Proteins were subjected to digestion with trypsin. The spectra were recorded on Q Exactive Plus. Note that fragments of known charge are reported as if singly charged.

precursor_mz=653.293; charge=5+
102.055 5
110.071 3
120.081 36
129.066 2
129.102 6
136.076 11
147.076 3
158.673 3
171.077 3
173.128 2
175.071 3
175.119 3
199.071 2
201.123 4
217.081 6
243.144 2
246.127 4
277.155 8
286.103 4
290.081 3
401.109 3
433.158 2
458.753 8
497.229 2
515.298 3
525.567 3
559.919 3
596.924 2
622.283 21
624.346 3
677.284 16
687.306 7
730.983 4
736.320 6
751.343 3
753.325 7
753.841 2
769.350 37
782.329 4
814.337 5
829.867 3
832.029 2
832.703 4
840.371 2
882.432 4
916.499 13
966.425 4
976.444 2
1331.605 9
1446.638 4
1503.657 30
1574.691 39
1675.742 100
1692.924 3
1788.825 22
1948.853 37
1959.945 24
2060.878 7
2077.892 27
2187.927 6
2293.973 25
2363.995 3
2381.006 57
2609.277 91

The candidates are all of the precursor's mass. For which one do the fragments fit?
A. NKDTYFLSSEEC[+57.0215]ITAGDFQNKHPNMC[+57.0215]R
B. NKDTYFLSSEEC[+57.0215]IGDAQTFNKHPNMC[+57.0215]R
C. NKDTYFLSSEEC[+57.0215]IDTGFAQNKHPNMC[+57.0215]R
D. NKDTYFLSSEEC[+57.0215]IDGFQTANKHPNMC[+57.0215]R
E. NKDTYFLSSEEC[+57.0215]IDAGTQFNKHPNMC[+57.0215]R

A

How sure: confident
Ions assigned: y1 (175.119), y5 (677.284), y6 (814.337), y10 (1331.605), y11 (1446.638), y12 (1503.657), y13 (1574.691), y13^3 (525.567), y14 (1675.742), y15 (1788.825), y16 (1948.853), y17 (2077.892), y18^3 (736.320), y19 (2293.973), y20 (2381.006), y21^3 (832.029), b2 (243.144), b5 (622.283), b6 (769.350), b7 (882.432), b17^2 (966.425), y14-NH3^2 (829.867), y20-NH3 (2363.995), b3-NH3^2 (171.077), b6-H2O (751.343), b18-H2O (2060.878), internal-AG (129.066), internal-SS-CO (147.076), internal-LS-CO (173.128), internal-SS (175.071), internal-DT-H2O (199.071), internal-LS (201.123), internal-DT (217.081), internal-EC[+57.0215] (290.081), internal-SSEE (433.158), imm(E) (102.055), imm(H) (110.071), imm(F) (120.081), imm(Y) (136.076)